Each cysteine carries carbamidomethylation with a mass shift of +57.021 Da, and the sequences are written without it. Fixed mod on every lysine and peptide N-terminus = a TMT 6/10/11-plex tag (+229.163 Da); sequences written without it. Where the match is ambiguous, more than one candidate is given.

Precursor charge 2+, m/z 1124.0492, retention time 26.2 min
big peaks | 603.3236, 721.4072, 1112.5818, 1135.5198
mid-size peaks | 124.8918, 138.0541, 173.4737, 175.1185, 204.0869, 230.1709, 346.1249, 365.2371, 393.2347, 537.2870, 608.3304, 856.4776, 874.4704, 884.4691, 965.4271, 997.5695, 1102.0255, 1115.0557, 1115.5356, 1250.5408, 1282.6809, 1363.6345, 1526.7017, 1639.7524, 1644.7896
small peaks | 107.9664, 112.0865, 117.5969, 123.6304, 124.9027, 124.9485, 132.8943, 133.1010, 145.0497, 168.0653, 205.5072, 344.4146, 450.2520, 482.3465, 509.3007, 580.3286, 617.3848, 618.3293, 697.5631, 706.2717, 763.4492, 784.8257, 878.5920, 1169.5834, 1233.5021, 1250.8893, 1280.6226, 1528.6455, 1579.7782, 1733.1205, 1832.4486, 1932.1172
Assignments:
* 175.1185 = y1
* 603.3236 = y6
* 965.4271 = y9
* 1135.5198 = y11
* 1250.5408 = y12
* 1363.6345 = y13
* 1526.7017 = y14
* 1639.7524 = y15
* 393.2347 = b1
* 450.2520 = b2
* 537.2870 = b3
* 608.3304 = b4
* 721.4072 = b5
* 884.4691 = b6
* 997.5695 = b7
* 1112.5818 = b8
* 1169.5834 = b9
* 1282.6809 = b10
* 1644.7896 = b13
* 1233.5021 = y12-NH3
* 365.2371 = a1
* 509.3007 = a3
* 580.3286 = a4
* 856.4776 = a6
* 1115.0557 = precursor-H2O++
* 1115.5356 = precursor-NH3++
* 112.0865 = imm(R-NH3)
* 230.1709 = intact tag
Top candidate: YGSALYLDGLSCDNAAATR (99%)
Monoisotopic mass: 2246.0840 Da
Mass error: -0.1 ppm
Explained intensity: 71%
Bonds covered: 12 of 18
Protein: SRCR domain-containing protein (CHLRE_05g240700v5, A0A2K3DT68)
Position in protein: 1250-1268
Protein's organism: Chlamydomonas reinhardtii

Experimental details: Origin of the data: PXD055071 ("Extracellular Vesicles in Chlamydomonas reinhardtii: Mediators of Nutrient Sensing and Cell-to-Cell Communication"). Sample organism: Chlamydomonas reinhardtii. Conditions of this sample: material: extracellular vesicles from culture medium. Enzyme: trypsin. Recorded with HCD fragmentation (instrument: Orbitrap Fusion).